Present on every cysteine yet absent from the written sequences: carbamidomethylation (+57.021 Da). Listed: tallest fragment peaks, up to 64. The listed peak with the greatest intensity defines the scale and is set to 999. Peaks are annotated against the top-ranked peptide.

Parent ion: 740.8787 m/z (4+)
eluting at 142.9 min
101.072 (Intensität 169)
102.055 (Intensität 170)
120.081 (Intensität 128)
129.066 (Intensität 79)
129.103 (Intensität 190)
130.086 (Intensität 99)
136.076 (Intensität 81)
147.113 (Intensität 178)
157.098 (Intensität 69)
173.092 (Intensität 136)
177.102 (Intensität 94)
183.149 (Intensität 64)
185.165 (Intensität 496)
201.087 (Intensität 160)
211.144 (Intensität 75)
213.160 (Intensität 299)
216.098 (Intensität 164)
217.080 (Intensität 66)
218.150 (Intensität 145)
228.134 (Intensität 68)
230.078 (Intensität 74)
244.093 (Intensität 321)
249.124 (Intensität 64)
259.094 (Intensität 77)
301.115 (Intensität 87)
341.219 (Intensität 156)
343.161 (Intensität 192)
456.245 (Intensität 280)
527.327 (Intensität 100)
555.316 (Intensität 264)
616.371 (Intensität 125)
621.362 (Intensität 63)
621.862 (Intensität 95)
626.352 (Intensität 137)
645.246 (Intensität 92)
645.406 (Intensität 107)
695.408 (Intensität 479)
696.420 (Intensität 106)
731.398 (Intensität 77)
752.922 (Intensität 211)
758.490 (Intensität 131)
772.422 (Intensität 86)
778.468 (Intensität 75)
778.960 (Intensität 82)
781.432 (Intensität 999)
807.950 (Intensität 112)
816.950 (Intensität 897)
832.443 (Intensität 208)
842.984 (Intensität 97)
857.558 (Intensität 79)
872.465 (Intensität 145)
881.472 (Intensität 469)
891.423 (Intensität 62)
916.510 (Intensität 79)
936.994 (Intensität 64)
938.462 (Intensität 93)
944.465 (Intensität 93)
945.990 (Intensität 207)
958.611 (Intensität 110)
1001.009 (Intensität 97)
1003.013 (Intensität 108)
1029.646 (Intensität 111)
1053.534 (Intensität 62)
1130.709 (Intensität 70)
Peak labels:
mz,ion
147.113,y(1) +K
218.150,y(2) +A
645.406,y(6)
758.490,y(7) +L
857.558,y(8) +V
958.611,y(9) +T
1029.646,y(10) +A
616.371,y(12)^2 +TT
695.408,y(14)^2 +GT
752.922,y(15)^2 +D
781.432,y(16)^2 +G
816.950,y(17)^2 +A
881.472,y(18)^2 +E
945.990,y(19)^2 +E
1003.013,y(20)^2 +N
1053.534,y(21)^2 +T
213.160,b(2) +LV
341.219,b(3) +Q
456.245,b(4) +D
555.316,b(5) +V
626.352,b(6) +A
129.103,y(1)-H2O
130.086,y(1)-NH3
772.422,y(16)-H2O^2
807.950,y(17)-H2O^2
872.465,y(18)-H2O^2
936.994,y(19)-H2O^2
938.462,b(9)-H2O
185.165,a(2)
129.066,AG internal
173.092,TA internal
201.087,EA internal
216.098,TN internal
217.080,N[Deamidated]T internal
228.134,VQ internal
230.078,NN[Deamidated] internal
244.093,QD internal
259.094,EE internal
301.115,ANN[Deamidated] internal
343.161,VQD internal
101.072,imm. Q
102.055,imm. E
Assignment: LVQDVANN[Deamidated]TNEEAGDGTTTATVLARSIAK, unlikely; alternatively LVQDVAN[Deamidated]NTNEEAGDGTTTATVLARSIAK, unlikely; alternatively LVQDVANNTNEEAGDGTTTATVLARSIAK picked at isotope +1, unlikely
From protein: 60 kDa heat shock protein, mitochondrial (HSPD1, P10809); Measured neutral mass: 2959.486 Da

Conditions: The sample is from Homo sapiens. Recorded for this sample: material: colorectal tissue, microdissected cells (FFPE); clinical group: adenoma. Proteolysis was carried out with trypsin. Tandem mass spectra were obtained by HCD.